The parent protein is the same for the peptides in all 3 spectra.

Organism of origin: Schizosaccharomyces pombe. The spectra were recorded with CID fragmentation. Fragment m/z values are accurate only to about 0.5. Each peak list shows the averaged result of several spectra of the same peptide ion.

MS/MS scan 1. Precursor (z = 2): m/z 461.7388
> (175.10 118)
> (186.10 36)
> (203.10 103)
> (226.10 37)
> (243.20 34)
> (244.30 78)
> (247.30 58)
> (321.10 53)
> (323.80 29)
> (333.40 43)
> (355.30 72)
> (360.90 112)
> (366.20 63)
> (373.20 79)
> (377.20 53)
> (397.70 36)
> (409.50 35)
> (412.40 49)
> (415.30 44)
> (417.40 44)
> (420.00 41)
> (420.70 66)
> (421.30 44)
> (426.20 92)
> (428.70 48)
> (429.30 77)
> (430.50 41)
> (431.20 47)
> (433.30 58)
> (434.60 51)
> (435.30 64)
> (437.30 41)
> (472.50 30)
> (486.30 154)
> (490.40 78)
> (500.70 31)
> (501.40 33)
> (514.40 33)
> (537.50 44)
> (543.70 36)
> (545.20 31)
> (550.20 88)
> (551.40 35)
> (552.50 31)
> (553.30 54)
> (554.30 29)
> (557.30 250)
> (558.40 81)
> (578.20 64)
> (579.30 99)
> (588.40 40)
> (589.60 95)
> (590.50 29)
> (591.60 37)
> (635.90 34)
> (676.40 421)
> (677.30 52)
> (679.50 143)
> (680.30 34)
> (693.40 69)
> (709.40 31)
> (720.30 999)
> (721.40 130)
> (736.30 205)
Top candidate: AMYALEPK, 99%
Fragment matches: 175.10 a2 | 203.10 b2 | 360.90 y6 2+ | 366.20 b3 | 373.20 y3 | 426.20 y7 2+ | 486.30 y4 | 550.20 b5 | 557.30 y5 | 558.40 y5 13C | 720.30 y6 | 721.40 y6 13C

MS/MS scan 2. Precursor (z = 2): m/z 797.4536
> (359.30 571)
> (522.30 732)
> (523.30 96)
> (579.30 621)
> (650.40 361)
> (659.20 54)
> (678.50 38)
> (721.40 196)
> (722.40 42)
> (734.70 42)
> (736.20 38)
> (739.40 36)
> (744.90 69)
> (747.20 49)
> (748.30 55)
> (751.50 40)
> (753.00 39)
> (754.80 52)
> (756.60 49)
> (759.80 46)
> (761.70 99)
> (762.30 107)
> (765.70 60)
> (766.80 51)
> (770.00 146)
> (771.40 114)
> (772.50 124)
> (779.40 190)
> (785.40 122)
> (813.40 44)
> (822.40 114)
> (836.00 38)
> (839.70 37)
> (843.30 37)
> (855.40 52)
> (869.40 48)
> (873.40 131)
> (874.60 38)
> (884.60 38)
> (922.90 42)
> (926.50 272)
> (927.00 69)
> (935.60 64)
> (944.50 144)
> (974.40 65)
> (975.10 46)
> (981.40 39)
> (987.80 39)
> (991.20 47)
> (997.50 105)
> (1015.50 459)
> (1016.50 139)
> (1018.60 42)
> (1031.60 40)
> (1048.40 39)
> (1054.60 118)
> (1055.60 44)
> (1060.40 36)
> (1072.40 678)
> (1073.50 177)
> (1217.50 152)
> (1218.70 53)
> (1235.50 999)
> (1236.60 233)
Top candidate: GIYVIILTAAGYPSR, 99%
Fragment matches: 359.30 y3 | 522.30 y4 | 523.30 y4 13C | 579.30 y5 | 650.40 y6 | 721.40 y7 | 722.40 y7 13C | 772.50 b7 | 822.40 y8 | 855.40 b8-H2O | 873.40 b8 | 874.60 b8 13C | 926.50 b9-H2O | 935.60 y9 | 944.50 b9 | 997.50 b10-H2O | 1015.50 b10 | 1016.50 b10 13C | 1031.60 y10-NH3 | 1054.60 b11-H2O | 1055.60 b11-H2O 13C | 1072.40 b11 | 1073.50 b11 13C | 1217.50 b12-H2O | 1218.70 b12-H2O 13C | 1235.50 b12 | 1236.60 b12 13C

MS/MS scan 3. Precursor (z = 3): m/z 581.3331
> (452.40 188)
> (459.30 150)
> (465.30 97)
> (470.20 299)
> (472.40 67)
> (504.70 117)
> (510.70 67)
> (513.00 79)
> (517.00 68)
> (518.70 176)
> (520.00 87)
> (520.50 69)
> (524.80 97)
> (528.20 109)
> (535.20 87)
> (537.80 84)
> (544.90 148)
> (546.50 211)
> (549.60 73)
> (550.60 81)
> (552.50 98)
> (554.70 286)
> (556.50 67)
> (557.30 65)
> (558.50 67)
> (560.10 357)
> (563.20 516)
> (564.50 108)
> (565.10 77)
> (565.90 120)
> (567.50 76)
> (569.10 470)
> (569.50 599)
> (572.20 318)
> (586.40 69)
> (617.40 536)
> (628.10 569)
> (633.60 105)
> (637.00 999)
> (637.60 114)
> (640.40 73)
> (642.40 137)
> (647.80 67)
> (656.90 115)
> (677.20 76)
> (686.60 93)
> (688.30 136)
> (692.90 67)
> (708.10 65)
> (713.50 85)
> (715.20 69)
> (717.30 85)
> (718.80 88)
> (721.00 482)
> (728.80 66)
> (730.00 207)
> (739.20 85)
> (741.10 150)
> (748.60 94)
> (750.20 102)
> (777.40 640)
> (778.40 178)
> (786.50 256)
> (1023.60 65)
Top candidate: GLLSVPFVLQAGTPSQK, 99%
Fragment matches: 459.30 y4 | 465.30 y9 2+ | 470.20 b5 | 560.10 y5 | 563.20 b11 2+ | 617.40 y6 | 637.00 y12 2+ | 642.40 b13 2+ | 686.60 y13 2+ | 688.30 y7 | 730.00 y14 2+ | 786.50 y15 2+

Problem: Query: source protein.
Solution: IMP-specific 5'-nucleotidase 1 (isn1, O14349).

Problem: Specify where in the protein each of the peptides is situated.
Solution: GLLSVPFVLQAGTPSQK (25-41), AMYALEPK (101-108), GIYVIILTAAGYPSR (176-190).

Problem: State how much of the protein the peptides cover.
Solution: The sequence coverage is 40 of 405 residues, equal to 10%.